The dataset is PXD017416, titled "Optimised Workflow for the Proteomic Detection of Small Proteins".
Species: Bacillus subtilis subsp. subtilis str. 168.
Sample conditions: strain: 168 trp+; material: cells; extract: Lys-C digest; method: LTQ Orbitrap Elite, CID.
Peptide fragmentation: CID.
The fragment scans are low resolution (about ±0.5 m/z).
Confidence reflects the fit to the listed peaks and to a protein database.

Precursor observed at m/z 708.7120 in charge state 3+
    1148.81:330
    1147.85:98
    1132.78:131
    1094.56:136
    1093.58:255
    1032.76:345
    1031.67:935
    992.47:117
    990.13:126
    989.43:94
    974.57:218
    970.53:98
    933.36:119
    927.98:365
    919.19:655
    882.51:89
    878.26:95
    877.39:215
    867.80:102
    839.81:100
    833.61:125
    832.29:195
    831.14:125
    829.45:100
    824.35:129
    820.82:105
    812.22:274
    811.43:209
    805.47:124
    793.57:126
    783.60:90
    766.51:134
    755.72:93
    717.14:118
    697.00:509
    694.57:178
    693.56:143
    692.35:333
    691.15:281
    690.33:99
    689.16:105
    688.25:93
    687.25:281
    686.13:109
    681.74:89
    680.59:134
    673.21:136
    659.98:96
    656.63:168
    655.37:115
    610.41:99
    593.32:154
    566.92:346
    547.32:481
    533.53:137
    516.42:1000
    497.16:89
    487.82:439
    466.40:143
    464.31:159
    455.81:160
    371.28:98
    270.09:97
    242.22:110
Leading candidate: (cam)-IVTIGGGSSYTPELVEGFIK
Confidence: tentative
What each peak is:
    1148.81:330 "n/a"
    1147.85:98 "n/a"
    1132.78:131 "y10"
    1094.56:136 "b11 13C"
    1093.58:255 "b11"
    1032.76:345 "y9 13C"
    1031.67:935 "y9"
    992.47:117 "b10"
    990.13:126 "n/a"
    989.43:94 "b19^2"
    974.57:218 "n/a"
    970.53:98 "n/a"
    933.36:119 "n/a"
    927.98:365 "y18^2"
    919.19:655 "n/a"
    882.51:89 "n/a"
    878.26:95 "n/a"
    877.39:215 "y17^2"
    867.80:102 "n/a"
    839.81:100 "n/a"
    833.61:125 "n/a"
    832.29:195 "n/a"
    831.14:125 "b16^2"
    829.45:100 "b9"
    824.35:129 "n/a"
    820.82:105 "n/a"
    812.22:274 "n/a"
    811.43:209 "b9-18"
    805.47:124 "y7"
    793.57:126 "n/a"
    783.60:90 "n/a"
    766.51:134 "b15^2"
    755.72:93 "n/a"
    717.14:118 "b14^2"
    697.00:509 "n/a"
    694.57:178 "n/a"
    693.56:143 "n/a"
    692.35:333 "y6"
    691.15:281 "n/a"
    690.33:99 "n/a"
    689.16:105 "n/a"
    688.25:93 "n/a"
    687.25:281 "n/a"
    686.13:109 "n/a"
    681.74:89 "n/a"
    680.59:134 "n/a"
    673.21:136 "n/a"
    659.98:96 "n/a"
    656.63:168 "n/a"
    655.37:115 "b7"
    610.41:99 "n/a"
    593.32:154 "y5"
    566.92:346 "y10^2"
    547.32:481 "b11^2"
    533.53:137 "n/a"
    516.42:1000 "y9^2"
    497.16:89 "n/a"
    487.82:439 "b10-18^2"
    466.40:143 "n/a"
    464.31:159 "y4"
    455.81:160 "n/a"
    371.28:98 "b3"
    270.09:97 "n/a"
    242.22:110 "a2 or y2-18"